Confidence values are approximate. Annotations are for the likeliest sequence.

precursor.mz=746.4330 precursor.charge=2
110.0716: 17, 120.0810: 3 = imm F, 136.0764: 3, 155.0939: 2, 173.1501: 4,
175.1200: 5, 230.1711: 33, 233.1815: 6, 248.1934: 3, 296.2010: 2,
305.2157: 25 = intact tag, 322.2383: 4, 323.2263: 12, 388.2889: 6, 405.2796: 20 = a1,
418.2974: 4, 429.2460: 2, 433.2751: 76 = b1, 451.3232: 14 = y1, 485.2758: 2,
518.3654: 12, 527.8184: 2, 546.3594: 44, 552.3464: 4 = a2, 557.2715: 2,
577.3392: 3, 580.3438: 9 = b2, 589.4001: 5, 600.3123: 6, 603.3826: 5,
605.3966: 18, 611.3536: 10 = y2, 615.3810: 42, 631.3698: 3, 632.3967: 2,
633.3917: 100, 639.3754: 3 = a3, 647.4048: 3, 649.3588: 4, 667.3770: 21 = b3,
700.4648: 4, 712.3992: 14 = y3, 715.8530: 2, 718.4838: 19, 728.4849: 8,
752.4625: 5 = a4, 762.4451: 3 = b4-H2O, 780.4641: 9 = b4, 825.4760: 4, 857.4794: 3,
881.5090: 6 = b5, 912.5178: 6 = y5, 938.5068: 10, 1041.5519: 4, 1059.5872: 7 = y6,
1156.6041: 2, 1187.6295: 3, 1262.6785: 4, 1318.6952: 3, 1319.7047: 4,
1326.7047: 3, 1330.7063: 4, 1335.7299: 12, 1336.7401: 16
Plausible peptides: {"(tmtpro)-QFSITC(cam)K(tmtpro)": "confident"}
Modified residues: a TMTpro tag on the N-terminus, carbamidomethylation on C6 and a TMTpro tag on K7
Molecular formula: C54[13C]14H112N12[15N]4O18S
Precursor mass error: +6.8 ppm
Share of listed intensity explained: 34%
Protein's organism: Mus musculus

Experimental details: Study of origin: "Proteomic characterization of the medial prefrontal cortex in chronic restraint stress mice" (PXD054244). In terms of species, the sample is from Mus musculus. Sample conditions: material: medial prefrontal cortex. Proteolysis: trypsin. Recorded on Orbitrap Fusion Lumos.